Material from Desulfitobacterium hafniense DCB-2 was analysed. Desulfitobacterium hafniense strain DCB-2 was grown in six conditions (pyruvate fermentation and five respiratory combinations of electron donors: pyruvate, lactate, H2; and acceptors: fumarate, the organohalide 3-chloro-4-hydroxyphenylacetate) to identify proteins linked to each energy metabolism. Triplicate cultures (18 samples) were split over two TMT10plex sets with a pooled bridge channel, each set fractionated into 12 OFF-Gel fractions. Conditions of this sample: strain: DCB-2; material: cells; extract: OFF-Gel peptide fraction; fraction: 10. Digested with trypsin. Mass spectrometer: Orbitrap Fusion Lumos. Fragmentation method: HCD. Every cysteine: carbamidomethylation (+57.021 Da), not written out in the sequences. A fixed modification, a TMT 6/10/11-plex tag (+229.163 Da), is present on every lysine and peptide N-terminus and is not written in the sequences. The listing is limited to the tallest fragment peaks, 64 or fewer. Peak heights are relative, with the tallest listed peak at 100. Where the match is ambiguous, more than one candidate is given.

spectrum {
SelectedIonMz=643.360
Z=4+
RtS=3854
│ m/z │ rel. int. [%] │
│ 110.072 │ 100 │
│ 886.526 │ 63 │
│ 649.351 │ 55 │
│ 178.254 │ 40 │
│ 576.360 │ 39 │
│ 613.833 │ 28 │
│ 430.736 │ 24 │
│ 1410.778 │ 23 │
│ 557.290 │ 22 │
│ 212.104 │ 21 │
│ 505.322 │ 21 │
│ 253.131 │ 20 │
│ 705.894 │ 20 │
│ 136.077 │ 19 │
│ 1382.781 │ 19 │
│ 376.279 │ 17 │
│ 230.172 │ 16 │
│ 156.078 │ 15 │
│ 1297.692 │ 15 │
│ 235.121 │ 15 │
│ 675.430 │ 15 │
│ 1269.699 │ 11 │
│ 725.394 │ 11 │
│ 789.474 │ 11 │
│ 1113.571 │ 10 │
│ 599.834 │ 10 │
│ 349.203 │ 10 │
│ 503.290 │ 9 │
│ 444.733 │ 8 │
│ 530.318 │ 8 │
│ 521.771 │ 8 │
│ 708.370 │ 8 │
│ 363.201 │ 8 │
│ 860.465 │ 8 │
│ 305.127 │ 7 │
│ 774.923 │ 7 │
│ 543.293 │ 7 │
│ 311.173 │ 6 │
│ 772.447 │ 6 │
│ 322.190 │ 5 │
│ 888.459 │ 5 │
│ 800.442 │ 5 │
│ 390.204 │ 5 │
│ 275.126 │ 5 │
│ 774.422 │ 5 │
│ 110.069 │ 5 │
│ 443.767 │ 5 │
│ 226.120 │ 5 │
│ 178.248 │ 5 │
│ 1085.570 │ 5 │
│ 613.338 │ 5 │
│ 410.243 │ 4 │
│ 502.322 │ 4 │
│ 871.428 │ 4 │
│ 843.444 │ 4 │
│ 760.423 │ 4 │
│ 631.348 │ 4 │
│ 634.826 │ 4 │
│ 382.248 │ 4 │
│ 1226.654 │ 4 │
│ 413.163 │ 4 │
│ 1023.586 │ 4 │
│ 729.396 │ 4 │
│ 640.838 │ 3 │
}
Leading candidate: RD(-h2o)QNYPGAIAIHHPNVAEK (confidence 85%)
Formula: C109[13C]8H182N32[15N]2O31
Share of listed intensity explained: 77%
Observed mass: 2569.411 Da
Stretches of unproven order: R1-N4, P6-G7
Explained peaks:
y1	376.279
y2	505.322
y3	576.360
y4	675.430
y5	789.474
y6	886.526
y6^2	443.767
y7	1023.586
b4	725.394
b4^2	363.201
b5	888.459
b5^2	444.733
b7^2	521.771
b8	1113.571
b8^2	557.290
b9	1226.654
b9^2	613.833
b10	1297.692
b10^2	649.351
b11	1410.778
b11^2	705.894
b12^2	774.422
y5-NH3	772.447
y7-H2O^2	503.290
b4-NH3	708.370
b5-NH3	871.428
b10-NH3^2	640.838
a5	860.465
a8	1085.570
a10	1269.699
a11	1382.781
internal-PN	212.104
internal-PGA	226.120
internal-HP	235.121
internal-HH	275.126
internal-PNV	311.173
internal-AIH	322.190
internal-PGAIA	410.243
imm. H	110.072
imm. Y	136.077
cleaved tag	230.172
b12^2+i	774.923